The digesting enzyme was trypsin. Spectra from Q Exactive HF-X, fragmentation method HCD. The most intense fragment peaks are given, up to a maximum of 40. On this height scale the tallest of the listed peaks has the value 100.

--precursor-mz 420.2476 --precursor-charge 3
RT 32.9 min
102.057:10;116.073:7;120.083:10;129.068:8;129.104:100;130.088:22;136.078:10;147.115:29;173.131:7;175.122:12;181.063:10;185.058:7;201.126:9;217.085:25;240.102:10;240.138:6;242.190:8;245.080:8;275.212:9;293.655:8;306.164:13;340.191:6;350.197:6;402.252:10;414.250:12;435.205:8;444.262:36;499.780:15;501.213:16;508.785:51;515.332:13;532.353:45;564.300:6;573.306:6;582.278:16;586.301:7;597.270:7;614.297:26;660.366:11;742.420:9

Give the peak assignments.
129.104 -> y1-H2O; 130.088 -> y1-NH3; 147.115 -> y1; 275.212 -> y2; 501.213 -> b4; 515.332 -> y9++; 532.353 -> y5; 586.301 -> a5; 597.270 -> b5-NH3; 614.297 -> b5

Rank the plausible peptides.
DNDRLIGSLKK [99%]

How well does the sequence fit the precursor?
Error +13.4 ppm vs. calculated m/z 420.2420.